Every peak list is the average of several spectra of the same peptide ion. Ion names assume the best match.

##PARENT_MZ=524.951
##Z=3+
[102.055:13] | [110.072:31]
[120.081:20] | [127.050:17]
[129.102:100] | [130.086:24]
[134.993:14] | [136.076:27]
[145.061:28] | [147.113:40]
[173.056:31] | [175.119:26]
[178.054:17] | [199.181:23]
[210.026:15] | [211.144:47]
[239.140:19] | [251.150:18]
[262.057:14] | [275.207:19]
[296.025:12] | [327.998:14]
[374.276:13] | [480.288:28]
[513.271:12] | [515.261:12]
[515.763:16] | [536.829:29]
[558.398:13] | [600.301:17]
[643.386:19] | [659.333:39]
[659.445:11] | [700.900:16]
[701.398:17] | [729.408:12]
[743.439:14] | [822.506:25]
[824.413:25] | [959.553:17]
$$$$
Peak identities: 110.072 = H immonium, 129.102 = y1-H2O, 130.086 = y1-NH3, 136.076 = Y immonium, 145.061 = a2, 147.113 = y1, 173.056 = b2, 251.150 = int(LH), 275.207 = y2, 374.276 = y3, 480.288 = y8²⁺, 515.261 = int(LHYT), 536.829 = y9²⁺, 558.398 = y5, 643.386 = y11²⁺, 659.445 = y6, 700.900 = y12²⁺, 701.398 = y12²⁺ isotope, 729.408 = y13²⁺, 822.506 = y7
Sequence: DGDNVLHYTALVKK
Reliability: very strong
Theoretical neutral mass: 1571.8308 Da
Intensity explained: 57%
Cleavages seen: 11 of 13

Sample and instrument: Sample source (organism): Escherichia coli. Fragmentation was carried out by HCD.